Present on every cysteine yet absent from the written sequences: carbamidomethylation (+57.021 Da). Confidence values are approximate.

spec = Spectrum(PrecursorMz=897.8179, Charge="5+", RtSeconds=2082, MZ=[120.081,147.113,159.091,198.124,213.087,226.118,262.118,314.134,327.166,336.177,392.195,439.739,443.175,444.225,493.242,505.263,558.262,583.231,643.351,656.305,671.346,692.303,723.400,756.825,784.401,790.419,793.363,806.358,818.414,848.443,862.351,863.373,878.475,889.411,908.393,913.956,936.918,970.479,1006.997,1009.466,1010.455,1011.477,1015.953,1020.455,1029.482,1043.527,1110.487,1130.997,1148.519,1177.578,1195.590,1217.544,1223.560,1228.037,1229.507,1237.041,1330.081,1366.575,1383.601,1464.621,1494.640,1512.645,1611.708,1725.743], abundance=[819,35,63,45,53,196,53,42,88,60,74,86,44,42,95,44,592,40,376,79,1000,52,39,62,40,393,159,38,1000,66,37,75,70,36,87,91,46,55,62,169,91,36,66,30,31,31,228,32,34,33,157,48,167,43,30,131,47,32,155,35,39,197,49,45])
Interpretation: RDTANLFPQTSLTLHMWPDTEGTFNVECLTTDHYTGGMK, 0.99
Modifications: only the fixed ones; Formula: C195H294N52O64S3; Calculated mass: 4484.0512 Da; Error: +0.4 ppm; Cleavages seen: 23 of 38; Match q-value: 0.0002; Protein match: Ceruloplasmin (CP, P00450); Protein positions: 672-710; Precursor neutral mass: 4484.053 Da
Labelled peaks: y1+ at 147.11; y4+ at 392.20; y5+ at 493.24; y6+ at 656.31; y7+ at 793.36; y8+ at 908.39; y10+ at 1110.49; y11+ at 1223.56; y12+ at 1383.60; y12++ at 692.30; y13+ at 1512.65; y13++ at 756.83; y14+ at 1611.71; y14++ at 806.36; y15+ at 1725.74; y15++ at 863.37; y16++ at 936.92; y18++ at 1015.95; y20++ at 1131.00; y22++ at 1237.04; y23++ at 1330.08; b4+ at 444.23; b5+ at 558.26; b6+ at 671.35; b6++ at 336.18; b7+ at 818.41; b9+ at 1043.53; b15++ at 848.44; b16++ at 913.96; b17++ at 1007.00; y12-NH3+ at 1366.58; y13-H2O+ at 1494.64; y22-H2O++ at 1228.04; a6+ at 643.35; a7+ at 790.42; PQ-CO internal at 198.12; PD internal at 213.09; PQ internal at 226.12; FN internal at 262.12; PDT internal at 314.13; PQT internal at 327.17; PDTE internal at 443.18; imm. F at 120.08; imm. W at 159.09

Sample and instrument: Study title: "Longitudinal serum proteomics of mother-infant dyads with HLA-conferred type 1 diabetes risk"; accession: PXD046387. Derived from Homo sapiens. Sample details: material: serum; clinical group: HLA-conferred type 1 diabetes risk. Proteolysis was carried out with trypsin. Instrument: Q Exactive HF, HCD.